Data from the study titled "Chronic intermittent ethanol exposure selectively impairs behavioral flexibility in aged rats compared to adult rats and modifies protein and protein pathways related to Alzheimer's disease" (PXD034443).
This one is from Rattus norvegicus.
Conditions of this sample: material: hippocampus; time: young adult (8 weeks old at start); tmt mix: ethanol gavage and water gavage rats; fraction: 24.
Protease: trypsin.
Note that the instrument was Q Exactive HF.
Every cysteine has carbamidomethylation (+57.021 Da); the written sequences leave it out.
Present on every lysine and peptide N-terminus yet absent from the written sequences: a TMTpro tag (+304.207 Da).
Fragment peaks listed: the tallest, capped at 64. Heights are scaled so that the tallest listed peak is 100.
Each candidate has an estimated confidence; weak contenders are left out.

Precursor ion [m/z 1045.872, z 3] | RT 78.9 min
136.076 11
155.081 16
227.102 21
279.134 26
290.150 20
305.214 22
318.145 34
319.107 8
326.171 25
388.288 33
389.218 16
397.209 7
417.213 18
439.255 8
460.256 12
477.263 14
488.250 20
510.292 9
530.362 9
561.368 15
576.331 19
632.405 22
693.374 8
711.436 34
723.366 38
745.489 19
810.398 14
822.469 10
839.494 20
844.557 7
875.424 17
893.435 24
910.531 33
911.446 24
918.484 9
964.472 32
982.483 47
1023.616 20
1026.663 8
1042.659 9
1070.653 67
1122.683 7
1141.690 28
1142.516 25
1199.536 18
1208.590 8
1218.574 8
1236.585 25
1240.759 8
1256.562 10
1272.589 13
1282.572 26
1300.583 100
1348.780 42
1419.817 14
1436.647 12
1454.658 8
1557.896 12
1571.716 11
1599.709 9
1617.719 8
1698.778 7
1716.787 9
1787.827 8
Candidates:
1. GDVM(+15.99)STACGTPGYVAPEVLAQKPY | 99%
Molecular formula: C126[13C]14H221N29[15N]4O43S2
Calculated monoisotopic mass: 3134.5914 Da
From protein: calcium/calmodulin-dependent protein kinase (Camk1d, A6JLY7)
Neutral mass: 3134.594 Da
Termini: one end was not made by the enzyme
Peaks accounted for:
136.08 → immonium Y
155.08 → internal PG
227.10 → internal PE
279.13 → y2
305.21 → whole tag
318.15 → internal PGY
319.11 → internal CGT
326.17 → internal PEV
397.21 → internal VAPE
417.21 → internal PGYV
439.26 → internal PEVL
477.26 → b2
488.25 → internal PGYVA
510.29 → internal PEVLA
530.36 → internal KP
561.37 → internal QK
576.33 → b3
632.41 → internal AQK
711.44 → y3
723.37 → b4
745.49 → internal LAQK
810.40 → b5
822.47 → y4-NH3
839.49 → y4
893.44 → b6-H2O
910.53 → y5
911.45 → b6
918.48 → b7-CH4SO
964.47 → b7-H2O
982.48 → b7
1023.62 → y6
1122.68 → y7
1142.52 → b8
1199.54 → b9
1236.59 → b10-CH4SO
1272.59 → a10
1282.57 → b10-H2O
1300.58 → b10
1348.78 → y9
1419.82 → y10
1436.65 → b12-H2O
1454.66 → b12
1599.71 → b13-H2O
1617.72 → b13
1698.78 → b14-H2O
1716.79 → b14
1787.83 → b15